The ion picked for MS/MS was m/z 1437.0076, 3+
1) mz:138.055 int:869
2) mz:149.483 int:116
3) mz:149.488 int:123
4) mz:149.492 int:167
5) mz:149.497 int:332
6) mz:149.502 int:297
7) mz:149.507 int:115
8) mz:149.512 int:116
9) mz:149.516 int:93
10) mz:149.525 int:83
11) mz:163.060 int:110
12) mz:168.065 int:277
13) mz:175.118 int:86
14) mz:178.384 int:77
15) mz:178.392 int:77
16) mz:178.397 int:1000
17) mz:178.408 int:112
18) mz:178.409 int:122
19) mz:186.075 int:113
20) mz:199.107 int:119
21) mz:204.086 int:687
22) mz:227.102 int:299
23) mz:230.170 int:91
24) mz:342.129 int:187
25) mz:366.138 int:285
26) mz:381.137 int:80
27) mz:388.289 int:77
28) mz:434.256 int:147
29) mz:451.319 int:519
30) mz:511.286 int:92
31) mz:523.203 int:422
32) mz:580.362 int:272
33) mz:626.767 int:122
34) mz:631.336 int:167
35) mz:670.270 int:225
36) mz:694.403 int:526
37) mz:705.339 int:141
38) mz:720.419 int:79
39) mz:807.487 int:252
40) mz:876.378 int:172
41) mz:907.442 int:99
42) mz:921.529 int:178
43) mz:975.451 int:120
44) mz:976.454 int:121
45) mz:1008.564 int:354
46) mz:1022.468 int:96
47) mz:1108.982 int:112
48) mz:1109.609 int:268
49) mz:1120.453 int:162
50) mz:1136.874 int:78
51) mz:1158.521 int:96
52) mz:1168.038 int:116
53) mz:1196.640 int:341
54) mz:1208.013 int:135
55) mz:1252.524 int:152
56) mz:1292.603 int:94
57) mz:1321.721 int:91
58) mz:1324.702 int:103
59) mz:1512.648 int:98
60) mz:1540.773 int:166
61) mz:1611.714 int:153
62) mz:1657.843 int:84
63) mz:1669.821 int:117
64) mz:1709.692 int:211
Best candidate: (tmtpro)-EGS(ph)AFEDDDM(ox)LVSTTTSNLLLESEQSTSNLNEK(tmtpro)
Confidence: 0.99
Alternatives: nothing close
Formula: C164[13C]14H289N40[15N]4O74PS
Precursor mass error: -0.1 ppm
Share of listed intensity explained: 36%
Bonds covered: 15 of 32
Source protein: Double-strand-break repair protein rad21 homolog (RAD21, O60216)
Species: Homo sapiens
Measured neutral mass: 4308.001 Da
Stretches of unproven order: G2-F5, E6-D7, D8-V12, S13-L21, S23-E24
Ion assignments: y3+ 694.403 | y1+ 451.319 | y6+ 1008.564 | y8+ 1196.640 | y2+ 580.362 | y7+ 1109.609 | y4+ 807.487 | b12+ 1709.692 | y5+ 921.529 | b5+ 876.378 | b4-H3PO4+ 631.336 | y11+ 1540.773 | b7+ 1120.453 | b12-H3PO4+ 1611.714 | b9-H3PO4+ 1252.524 | b1+ 434.256 | y12+ 1669.821 | y9+ 1324.702 | b6-H3PO4+ 907.442 | b11-H3PO4+ 1512.648 | b7-H3PO4+ 1022.468

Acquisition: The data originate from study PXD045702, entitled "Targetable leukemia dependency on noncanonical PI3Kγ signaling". The analysed material came from Homo sapiens. Conditions of this sample: extract: phosphopeptide enrichment (Fe-NTA). Digestion of the proteins employed trypsin. Acquisition details: instrument Orbitrap Fusion Lumos, fragmentation HCD.